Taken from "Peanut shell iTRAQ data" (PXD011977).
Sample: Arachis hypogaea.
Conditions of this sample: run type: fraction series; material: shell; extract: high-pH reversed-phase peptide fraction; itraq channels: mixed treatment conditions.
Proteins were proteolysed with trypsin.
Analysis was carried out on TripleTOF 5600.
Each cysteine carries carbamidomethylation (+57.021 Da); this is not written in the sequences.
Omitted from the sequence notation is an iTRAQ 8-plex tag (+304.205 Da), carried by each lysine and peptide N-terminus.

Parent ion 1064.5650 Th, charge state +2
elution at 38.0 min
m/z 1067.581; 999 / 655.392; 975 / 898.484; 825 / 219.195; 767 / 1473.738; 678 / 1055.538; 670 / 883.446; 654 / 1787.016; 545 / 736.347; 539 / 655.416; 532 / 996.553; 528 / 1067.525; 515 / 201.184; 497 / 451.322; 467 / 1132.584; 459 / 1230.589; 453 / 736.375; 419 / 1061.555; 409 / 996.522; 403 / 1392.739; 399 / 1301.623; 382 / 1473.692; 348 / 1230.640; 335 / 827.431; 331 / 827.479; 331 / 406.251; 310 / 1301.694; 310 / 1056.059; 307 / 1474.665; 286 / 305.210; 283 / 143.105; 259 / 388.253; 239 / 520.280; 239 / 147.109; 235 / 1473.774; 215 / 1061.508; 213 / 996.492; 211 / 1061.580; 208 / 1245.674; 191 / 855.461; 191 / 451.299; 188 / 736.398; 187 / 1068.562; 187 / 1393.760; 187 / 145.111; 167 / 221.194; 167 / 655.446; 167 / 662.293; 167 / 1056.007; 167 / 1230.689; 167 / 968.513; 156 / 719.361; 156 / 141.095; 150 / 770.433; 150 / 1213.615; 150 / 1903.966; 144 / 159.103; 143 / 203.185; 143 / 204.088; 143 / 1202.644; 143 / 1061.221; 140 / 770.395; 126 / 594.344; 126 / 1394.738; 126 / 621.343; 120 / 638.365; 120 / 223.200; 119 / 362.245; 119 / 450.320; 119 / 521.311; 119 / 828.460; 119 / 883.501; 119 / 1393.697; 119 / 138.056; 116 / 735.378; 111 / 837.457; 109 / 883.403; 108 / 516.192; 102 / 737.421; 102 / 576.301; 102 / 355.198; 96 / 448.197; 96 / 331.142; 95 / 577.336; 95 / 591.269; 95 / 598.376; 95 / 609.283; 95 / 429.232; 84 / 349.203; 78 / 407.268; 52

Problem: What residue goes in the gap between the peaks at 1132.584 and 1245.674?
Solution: The gap equals 113.090 and corresponds to leucine or isoleucine (L/I), which has a residue mass of 113.084.

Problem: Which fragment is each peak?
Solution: y1 = 451.322; y2 = 598.376; y3 = 655.416; y4 = 770.433; y6 = 898.484; y7 = 1061.555; y8 = 1132.584; y9 = 1245.674; y10 = 1392.739; b3 = 621.343; b4 = 736.375; b5 = 883.446; b6 = 996.522; b7 = 1067.581; b8 = 1230.640; b11 = 1473.738; b4-NH3 = 719.361; b8-NH3 = 1213.615; precursor-H2O(2+) = 1055.538; precursor-NH3(2+) = 1056.059; whole tag = 305.210

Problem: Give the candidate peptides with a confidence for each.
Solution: TNTDFLAYAGDGFK
Probability correct: 99%

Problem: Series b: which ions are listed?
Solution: b3, b4, b5, b6, b7, b8 and b11.

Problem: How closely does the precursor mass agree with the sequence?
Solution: A theoretical m/z of 1064.5622 puts the error at +2.7 ppm.

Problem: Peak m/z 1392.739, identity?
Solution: m/z 1392.739 corresponds to y10, i.e. the last 10 residues (FLAYAGDGFK), charge 1+.